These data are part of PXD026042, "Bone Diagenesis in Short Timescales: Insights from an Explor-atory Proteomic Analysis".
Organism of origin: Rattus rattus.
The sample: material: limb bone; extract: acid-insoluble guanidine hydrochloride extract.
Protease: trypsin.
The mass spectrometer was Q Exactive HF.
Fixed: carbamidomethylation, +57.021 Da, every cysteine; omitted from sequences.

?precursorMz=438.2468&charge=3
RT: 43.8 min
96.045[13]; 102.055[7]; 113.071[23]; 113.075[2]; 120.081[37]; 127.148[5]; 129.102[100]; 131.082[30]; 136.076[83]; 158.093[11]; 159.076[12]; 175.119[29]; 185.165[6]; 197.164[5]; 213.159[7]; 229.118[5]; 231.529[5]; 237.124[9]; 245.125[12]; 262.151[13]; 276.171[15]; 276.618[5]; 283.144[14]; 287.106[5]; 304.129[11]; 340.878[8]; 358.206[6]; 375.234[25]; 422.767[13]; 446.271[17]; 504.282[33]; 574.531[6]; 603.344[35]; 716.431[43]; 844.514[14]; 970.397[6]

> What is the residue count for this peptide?
It has 11 residues.

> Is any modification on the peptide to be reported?
Nope.

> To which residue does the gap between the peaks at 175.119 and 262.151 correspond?
With a residue mass of 87.032, serine (S) matches the gap of 87.032.

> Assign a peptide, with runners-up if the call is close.
GTYFKLVEISR
Conf.: 0.99
Also possible: none found

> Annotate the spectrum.
102.06 imm. E, 120.08 imm. F, 131.08 a2, 136.08 imm. Y, 158.09 y1-NH3, 159.08 b2, 175.12 y1, 185.17 internal-LV-CO, 213.16 internal-LV, 229.12 internal-VE, 245.13 y2-NH3, 262.15 y2, 276.17 internal-FK, 304.13 b3-H2O, 358.21 y3-NH3, 375.23 y3, 422.77 y7(2+), 504.28 y4, 603.34 y5, 716.43 y6, 844.51 y7